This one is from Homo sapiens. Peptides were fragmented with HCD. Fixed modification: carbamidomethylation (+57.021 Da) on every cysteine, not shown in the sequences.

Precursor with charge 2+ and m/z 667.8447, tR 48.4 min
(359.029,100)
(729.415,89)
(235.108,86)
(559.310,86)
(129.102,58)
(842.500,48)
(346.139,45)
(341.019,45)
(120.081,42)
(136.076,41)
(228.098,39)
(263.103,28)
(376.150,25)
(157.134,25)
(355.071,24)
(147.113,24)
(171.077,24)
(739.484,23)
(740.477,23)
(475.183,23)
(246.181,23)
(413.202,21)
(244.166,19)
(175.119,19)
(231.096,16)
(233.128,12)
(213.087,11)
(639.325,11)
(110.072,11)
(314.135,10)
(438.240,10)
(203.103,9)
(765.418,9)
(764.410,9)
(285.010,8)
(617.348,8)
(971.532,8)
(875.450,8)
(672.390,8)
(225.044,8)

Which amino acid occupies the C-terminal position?
K = lysine.

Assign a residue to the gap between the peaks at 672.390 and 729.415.
The distance between the peaks is 57.025, which fits the residue mass of glycine (G), 57.021.

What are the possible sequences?
DFTELGLPSEVK
Conf.: 0.99

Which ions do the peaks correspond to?
147.113 y1
246.181 y2
559.310 y5
672.390 y6
729.415 y7
842.500 y8
263.103 b2
129.102 y1-H2O
346.139 b3-H2O
475.183 b4-H2O
235.108 a2
203.103 internal TE-CO
213.087 internal TE-H2O
231.096 internal TE
314.135 internal PSE
413.202 internal PSEV
120.081 F immonium

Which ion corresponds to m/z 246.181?
m/z: 246.181 | Ion: y2 | Description: the last 2 residues (VK), charge 1+